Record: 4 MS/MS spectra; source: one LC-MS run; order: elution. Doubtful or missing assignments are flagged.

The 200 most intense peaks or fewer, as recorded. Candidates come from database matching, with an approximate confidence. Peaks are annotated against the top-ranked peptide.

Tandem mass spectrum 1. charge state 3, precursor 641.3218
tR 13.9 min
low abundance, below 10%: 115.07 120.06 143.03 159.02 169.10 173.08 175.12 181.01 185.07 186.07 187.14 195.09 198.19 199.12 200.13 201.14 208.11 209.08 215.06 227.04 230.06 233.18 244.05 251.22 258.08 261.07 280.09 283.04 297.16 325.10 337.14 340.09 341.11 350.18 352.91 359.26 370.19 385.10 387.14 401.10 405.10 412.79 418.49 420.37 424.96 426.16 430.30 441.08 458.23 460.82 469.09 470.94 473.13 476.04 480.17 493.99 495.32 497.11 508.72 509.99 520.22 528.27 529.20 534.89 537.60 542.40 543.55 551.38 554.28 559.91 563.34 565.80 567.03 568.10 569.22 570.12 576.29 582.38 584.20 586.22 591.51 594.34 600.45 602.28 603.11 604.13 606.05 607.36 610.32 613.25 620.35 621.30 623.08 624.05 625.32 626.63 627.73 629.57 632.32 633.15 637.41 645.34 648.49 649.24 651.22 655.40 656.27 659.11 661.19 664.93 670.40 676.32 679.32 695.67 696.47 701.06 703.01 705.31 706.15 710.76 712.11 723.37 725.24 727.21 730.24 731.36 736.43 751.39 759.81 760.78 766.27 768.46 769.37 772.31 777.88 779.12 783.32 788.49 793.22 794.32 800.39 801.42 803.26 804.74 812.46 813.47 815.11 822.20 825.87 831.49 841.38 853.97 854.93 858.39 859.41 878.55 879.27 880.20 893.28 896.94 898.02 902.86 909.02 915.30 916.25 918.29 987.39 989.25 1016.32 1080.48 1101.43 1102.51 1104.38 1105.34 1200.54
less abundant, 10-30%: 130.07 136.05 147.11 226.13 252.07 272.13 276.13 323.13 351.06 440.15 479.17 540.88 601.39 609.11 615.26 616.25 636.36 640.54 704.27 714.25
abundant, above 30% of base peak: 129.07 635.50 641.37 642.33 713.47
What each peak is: 147.11 is y1 +K | 276.13 is y2 +E | 405.10 is y3 +E | 615.26 is y5 +PI | 800.39 is y7 +GK | 1101.43 is y10 +DAD | 551.38 is y10^2 | 1200.54 is y11 +V | 664.93 is y12^2 +Q | 713.47 is y13^2 +P | 777.88 is y14^2 +E | 813.47 is y15^2 +A | 226.13 is b2 +QP | 297.16 is b3 +A | 594.34 is b6 +AEP | 129.07 is y1-H2O | 209.08 is b2-NH3 | 280.09 is b3-NH3 | 350.18 is b4-H2O | 479.17 is b5-H2O | 576.29 is b6-H2O | 198.19 is a2 | 704.27 is b7-H2O or y13-H2O^2 | 635.50 is prec-H2O^3 | 616.25 is y5 isotope | 1102.51 is y10 isotope
Best candidate: QPAAEPQVDADGKPIEEK
Certainty: 99%

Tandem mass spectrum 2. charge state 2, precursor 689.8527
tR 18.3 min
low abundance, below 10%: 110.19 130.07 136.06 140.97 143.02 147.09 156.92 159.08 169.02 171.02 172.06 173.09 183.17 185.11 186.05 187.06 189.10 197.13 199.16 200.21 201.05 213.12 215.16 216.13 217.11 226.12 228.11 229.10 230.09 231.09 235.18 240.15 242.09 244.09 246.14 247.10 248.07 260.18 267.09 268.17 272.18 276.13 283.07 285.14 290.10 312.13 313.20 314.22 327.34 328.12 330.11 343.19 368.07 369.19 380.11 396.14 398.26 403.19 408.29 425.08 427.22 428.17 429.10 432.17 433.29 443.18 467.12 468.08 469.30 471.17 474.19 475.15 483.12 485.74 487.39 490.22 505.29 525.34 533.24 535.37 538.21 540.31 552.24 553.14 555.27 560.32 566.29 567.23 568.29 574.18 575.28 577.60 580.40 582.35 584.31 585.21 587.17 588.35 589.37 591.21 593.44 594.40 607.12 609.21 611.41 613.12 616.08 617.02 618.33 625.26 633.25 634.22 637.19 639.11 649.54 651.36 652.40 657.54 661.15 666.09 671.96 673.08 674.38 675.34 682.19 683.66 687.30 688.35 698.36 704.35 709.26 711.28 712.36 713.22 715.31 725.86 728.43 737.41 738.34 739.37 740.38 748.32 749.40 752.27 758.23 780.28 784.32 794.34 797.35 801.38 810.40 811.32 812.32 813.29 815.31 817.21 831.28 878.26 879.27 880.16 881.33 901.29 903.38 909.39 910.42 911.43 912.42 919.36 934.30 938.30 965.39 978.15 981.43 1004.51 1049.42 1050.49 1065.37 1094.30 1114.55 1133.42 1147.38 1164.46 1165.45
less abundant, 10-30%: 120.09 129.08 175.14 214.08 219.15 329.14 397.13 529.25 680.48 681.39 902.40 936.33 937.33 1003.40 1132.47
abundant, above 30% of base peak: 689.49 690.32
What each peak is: 175.14 is y1 +R | 290.10 is y2 +D | 403.19 is y3 +L | 474.19 is y4 +A | 588.35 is y5 +N | 687.30 is y6 +V | 815.31 is y7 +Q | 902.40 is y8 +S | 1003.40 is y9 +T | 1132.47 is y10 +E | 247.10 is b2 +FV | 219.15 is a2 | 680.48 is prec-H2O^2 | 688.35 is y6 isotope | 903.38 is y8 isotope | 1004.51 is y9 isotope | 1133.42 is y10 isotope
Best candidate: FVETSQVNALDR
Certainty: 95%

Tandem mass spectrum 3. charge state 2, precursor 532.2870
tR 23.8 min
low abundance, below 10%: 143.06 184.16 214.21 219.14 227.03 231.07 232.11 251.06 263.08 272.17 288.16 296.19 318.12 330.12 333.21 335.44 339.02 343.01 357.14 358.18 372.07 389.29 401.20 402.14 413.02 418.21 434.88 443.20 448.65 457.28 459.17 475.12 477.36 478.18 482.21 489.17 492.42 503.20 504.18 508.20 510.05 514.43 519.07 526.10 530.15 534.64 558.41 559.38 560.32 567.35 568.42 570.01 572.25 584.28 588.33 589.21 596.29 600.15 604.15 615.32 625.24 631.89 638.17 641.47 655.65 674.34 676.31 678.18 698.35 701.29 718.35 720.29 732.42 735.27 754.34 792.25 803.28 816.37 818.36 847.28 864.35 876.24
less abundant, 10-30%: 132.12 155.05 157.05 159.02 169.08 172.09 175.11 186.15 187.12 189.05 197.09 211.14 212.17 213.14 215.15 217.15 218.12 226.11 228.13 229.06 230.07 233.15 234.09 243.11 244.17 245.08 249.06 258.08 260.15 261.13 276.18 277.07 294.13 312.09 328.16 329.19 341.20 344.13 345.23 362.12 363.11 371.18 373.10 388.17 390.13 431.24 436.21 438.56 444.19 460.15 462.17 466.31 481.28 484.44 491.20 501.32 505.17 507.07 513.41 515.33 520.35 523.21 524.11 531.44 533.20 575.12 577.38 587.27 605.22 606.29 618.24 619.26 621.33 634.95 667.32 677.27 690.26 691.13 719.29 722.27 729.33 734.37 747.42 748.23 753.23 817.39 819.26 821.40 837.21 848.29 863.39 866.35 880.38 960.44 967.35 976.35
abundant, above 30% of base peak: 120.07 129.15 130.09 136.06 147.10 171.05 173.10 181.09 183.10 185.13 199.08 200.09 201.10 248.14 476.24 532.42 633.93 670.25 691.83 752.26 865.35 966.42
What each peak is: 147.10 is y1 +K | 248.14 is y2 +T | 363.11 is y3 +D | 476.24 is y4 +L | 605.22 is y5 +E | 752.26 is y6 +F | 865.35 is y7 +L | 966.42 is y8 +T | 199.08 is b2 +PT | 312.09 is b3 +L | 701.29 is b6 +FEL | 816.37 is b7 +D | 129.15 is y1-H2O | 181.09 is b2-H2O | 294.13 is b3-H2O | 171.05 is a2 | 459.17 is b4 or y4-NH3 | 523.21 is prec-H2O^2 | 120.07 is immonium F | 477.36 is y4 isotope | 753.23 is y6 isotope | 866.35 is y7 isotope | 967.35 is y8 isotope
Best candidate: PTLFELDTK
Certainty: 90%

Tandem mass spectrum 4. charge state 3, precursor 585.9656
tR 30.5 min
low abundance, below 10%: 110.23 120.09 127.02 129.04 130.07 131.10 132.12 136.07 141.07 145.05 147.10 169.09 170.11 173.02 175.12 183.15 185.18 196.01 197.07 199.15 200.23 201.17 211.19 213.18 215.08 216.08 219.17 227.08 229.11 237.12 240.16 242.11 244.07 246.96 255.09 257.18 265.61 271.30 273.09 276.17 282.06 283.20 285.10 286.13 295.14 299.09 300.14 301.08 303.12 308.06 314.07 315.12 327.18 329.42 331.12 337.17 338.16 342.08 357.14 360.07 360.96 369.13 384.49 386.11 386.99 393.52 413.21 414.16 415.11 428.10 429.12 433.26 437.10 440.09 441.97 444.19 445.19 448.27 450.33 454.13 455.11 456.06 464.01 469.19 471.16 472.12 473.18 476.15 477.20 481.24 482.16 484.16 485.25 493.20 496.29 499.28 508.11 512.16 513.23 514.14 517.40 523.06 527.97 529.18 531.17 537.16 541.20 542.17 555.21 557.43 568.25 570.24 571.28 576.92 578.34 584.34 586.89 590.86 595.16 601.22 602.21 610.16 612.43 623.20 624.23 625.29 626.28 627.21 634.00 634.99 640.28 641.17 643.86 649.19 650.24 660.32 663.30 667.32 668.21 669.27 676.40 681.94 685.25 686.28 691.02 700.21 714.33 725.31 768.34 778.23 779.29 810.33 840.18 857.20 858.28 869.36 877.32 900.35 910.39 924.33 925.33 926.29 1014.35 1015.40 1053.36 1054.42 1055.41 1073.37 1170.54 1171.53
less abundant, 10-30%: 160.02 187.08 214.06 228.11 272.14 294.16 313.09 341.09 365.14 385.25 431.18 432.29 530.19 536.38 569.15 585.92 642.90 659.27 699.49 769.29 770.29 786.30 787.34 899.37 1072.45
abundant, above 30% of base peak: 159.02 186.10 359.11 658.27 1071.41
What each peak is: 147.10 is y1 +K | 228.11 is y4^2 +PNP | 512.16 is y5 +G | 569.15 is y6 +G | 285.10 is y6^2 | 159.02 is b3^2 +DTV | 341.09 is y3-NH3 | 530.19 is a5 | 570.24 is y6 isotope
Best candidate: DTVELSISARDGGPNPK
Certainty: 45%
Other possibilities: ATC[+57.0215]ISPGVVETQFAFK isolated at M+1 (prob. 30%); something unlisted (prob. 25%)
The fragments do not clearly separate these candidates.

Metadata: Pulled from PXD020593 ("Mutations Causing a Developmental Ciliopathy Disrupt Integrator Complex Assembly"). The study's record names Drosophila melanogaster and Homo sapiens. The protease here was trypsin. The mass spectrometer was Orbitrap Fusion. Fragment m/z values are accurate only to about 0.5.